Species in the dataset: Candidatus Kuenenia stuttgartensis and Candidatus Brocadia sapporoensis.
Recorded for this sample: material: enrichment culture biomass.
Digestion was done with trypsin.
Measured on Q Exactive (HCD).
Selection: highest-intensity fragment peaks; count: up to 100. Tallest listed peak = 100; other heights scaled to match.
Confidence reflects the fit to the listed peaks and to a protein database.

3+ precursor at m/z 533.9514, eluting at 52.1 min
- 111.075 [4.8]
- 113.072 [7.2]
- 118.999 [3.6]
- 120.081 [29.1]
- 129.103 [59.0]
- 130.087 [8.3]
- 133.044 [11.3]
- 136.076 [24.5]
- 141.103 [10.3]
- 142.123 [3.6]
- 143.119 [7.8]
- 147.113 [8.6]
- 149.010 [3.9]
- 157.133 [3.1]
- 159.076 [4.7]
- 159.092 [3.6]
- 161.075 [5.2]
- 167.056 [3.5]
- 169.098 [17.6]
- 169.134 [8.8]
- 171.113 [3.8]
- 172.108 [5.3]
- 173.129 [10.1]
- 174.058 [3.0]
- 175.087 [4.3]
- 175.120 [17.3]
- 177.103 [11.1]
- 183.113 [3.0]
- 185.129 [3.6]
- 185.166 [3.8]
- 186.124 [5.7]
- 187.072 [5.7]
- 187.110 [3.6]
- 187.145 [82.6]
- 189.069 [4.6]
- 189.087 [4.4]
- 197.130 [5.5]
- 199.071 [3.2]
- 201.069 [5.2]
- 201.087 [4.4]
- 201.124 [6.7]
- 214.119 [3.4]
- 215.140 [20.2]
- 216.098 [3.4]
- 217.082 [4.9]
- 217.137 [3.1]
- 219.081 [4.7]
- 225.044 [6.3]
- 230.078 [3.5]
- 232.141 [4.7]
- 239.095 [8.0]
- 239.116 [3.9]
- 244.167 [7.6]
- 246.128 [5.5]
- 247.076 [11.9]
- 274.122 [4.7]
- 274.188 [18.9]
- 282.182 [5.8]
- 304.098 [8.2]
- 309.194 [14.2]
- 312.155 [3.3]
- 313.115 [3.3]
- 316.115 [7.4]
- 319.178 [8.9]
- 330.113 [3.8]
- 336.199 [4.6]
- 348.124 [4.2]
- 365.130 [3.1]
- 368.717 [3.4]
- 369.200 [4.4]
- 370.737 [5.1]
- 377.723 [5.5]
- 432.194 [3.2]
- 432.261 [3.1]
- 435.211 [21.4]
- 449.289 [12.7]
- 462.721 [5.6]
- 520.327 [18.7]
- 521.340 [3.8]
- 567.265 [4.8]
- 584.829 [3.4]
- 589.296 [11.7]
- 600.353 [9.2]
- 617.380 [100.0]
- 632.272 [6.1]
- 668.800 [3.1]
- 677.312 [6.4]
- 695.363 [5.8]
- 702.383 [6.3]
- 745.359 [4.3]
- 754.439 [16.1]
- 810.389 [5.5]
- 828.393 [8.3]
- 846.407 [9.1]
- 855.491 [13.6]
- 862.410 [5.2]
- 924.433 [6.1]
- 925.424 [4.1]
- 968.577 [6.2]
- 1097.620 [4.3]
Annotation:
336.199 → y2 +FR(+14.02)
449.289 → y3 +I
520.327 → y4 +A
617.380 → y5 +P
309.194 → y5(2+)
754.439 → y6 +H
377.723 → y6(2+)
855.491 → y7 +T
968.577 → y8 +L
1097.620 → y9 +E
584.829 → y10(2+) +A
186.124 → b2 +KG
432.194 → b4 +MD
632.272 → b6 +AE
745.359 → b7 +L
846.407 → b8 +T
172.108 → y1-17
319.178 → y2-17
432.261 → y3-17
600.353 → y5-17
169.098 → b2-17
828.393 → b8-18
282.182 → internal PAI
304.098 → internal GMD
316.115 → internal DAE
120.081 → F immonium
Candidate peptides:
1) KGMDAELTHPAIFR(+14.02) (likely, 70%)